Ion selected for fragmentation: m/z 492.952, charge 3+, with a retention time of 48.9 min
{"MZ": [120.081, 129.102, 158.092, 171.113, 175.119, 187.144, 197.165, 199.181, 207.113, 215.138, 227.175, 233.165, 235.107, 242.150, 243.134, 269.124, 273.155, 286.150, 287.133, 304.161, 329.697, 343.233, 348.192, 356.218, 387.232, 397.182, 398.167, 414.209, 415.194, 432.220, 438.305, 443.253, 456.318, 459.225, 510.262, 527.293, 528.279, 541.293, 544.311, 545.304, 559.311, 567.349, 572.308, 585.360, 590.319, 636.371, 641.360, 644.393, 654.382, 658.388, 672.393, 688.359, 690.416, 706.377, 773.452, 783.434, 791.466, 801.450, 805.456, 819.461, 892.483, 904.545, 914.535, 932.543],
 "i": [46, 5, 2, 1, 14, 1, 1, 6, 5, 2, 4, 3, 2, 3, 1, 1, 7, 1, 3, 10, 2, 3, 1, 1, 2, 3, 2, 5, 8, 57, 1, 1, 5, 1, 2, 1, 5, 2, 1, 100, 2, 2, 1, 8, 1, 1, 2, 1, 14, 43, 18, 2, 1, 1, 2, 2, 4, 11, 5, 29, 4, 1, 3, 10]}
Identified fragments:
ion	m/z
y1	175.119
y2	304.161
y3	432.220
y4	545.304
y4++	273.155
y5	658.388
y5++	329.697
y6	805.456
y7	892.483
b3	343.233
b4	456.318
b5	585.360
b6	672.393
b7	819.461
b8	932.543
y1-NH3	158.092
y2-H2O	286.150
y2-NH3	287.133
y3-H2O	414.209
y3-NH3	415.194
y4-H2O	527.293
y4-NH3	528.279
y5-NH3	641.360
b4-H2O	438.305
b5-H2O	567.349
b6-H2O	654.382
b7-H2O	801.450
b8-H2O	914.535
a6	644.393
a7	791.466
a8	904.545
TL-CO internal	187.144
LL-CO internal	199.181
SF-CO internal	207.113
TL internal	215.138
LL internal	227.175
SF internal	235.107
LQ internal	242.150
LE internal	243.134
SFL internal	348.192
LLE internal	356.218
immonium F	120.081
Peptide matches:
- KTLLESFLLQER: very strong
Calculated monoisotopic mass: 1475.8348 Da
Explained intensity: 92%
Residues the ladder does not order: K1-L3

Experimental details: Sample details: run type: standard. Acquired with HCD fragmentation. Source: synthetic peptides.